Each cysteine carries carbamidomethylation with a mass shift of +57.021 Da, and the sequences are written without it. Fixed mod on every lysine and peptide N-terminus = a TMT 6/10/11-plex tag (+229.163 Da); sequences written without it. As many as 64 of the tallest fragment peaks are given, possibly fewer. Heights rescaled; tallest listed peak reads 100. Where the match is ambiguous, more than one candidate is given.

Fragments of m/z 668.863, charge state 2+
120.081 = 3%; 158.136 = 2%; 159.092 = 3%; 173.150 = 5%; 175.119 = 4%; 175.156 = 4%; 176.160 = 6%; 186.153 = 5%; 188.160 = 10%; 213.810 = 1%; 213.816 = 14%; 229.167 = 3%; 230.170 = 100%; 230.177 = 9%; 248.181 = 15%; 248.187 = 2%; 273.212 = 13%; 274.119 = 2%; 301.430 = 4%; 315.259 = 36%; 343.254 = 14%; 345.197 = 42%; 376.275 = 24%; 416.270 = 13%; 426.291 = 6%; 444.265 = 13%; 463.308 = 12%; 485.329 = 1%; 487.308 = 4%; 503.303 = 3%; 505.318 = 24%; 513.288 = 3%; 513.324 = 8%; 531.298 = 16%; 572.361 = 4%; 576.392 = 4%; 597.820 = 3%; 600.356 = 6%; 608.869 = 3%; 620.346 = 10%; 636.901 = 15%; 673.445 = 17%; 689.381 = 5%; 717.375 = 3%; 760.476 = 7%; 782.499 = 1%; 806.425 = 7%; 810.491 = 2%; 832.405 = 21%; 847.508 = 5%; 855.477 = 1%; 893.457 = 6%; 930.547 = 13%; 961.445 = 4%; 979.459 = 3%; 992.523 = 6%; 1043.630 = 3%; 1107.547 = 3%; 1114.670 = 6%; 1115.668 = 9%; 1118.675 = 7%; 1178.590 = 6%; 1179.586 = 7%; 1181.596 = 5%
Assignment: DVSWDEK [almost certain, 99%]
Modifications: only the fixed ones
Chemical formula: C54[13C]8H95N11[15N]2O19
Share of listed intensity explained: 50%
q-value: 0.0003
Protein match: G protein-regulated inducer of neurite outgrowth 1 (Gprin1, Q3UNH4)
Taxon: Mus musculus
Precursor neutral mass: 1335.711 Da
Residues whose order the peaks leave open: none
Marked peaks: {"tag ion": 230.170, "b1": 345.197, "y1": 376.275, "y2": 505.318, "b5": 832.405, "b3": 531.298, "b2": 444.265, "a2": 416.270, "y3": 620.346, "y4": 806.425, "y5": 893.457, "y6": 992.523, "a4": 689.381, "y2-H2O": 487.308, "b6": 961.445, "a3": 503.303, "b4": 717.375, "immonium W": 159.092, "b3-H2O": 513.288}
Probably co-isolated: IM[Oxidation]SSPLSK [z=2] - y2 463.308, y3 576.392, y4 673.445, y5 760.476, y6 847.508

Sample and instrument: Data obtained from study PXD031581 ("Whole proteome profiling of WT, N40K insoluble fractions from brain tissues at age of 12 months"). The biological material was derived from Mus musculus. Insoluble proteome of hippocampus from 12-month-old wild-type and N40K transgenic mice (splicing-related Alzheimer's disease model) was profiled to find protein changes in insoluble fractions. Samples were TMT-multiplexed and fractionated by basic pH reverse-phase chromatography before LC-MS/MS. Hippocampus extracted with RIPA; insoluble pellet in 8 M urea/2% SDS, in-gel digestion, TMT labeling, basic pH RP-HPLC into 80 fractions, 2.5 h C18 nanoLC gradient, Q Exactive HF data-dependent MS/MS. Recorded for this sample: run type: fraction series; material: hippocampus; time: 12 months of age; extract: RIPA-insoluble fraction (8 M urea, 2% SDS); tmt mix: wild type and N40K transgenic; fraction: 32. Digestion enzyme: trypsin. Spectra from Q Exactive HF, fragmentation method HCD.